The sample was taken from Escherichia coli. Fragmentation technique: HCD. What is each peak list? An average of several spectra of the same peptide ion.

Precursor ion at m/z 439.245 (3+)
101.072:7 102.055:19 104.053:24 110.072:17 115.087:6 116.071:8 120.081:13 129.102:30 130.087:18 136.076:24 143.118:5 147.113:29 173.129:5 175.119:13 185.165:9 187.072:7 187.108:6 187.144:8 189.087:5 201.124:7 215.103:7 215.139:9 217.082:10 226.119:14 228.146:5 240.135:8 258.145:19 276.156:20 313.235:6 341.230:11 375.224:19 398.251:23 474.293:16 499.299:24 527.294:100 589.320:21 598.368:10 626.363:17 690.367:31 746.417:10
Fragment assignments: 147.113 (y1 +K), 276.156 (y2 +E), 375.224 (y3 +V), 474.293 (y4 +V), 589.320 (y5 +D), 690.367 (y6 +T), 228.146 (b2 +RA), 341.230 (b3 +I), 398.251 (b4 +G), 527.294 (b5 +E), 626.363 (b6 +V), 129.102 (y1-H2O), 130.087 (y1-NH3), 258.145 (y2-H2O), 313.235 (a3), 499.299 (a5), 598.368 (a6), 173.129 (int VT-CO), 187.072 (int GE), 187.108 (int DV-CO), 189.087 (int TD-CO), 201.124 (int VT), 215.103 (int DV), 217.082 (int TD), 102.055 (immonium E)
Top candidate: RAIGEVTDVVEK
ID confidence: 0.99
Close rivals: none
Modified residues: none
Calculated monoisotopic mass: 1314.7143 Da
Intensity explained: 73%
Bonds covered: 10 of 11
Stretches of unproven order: R1-A2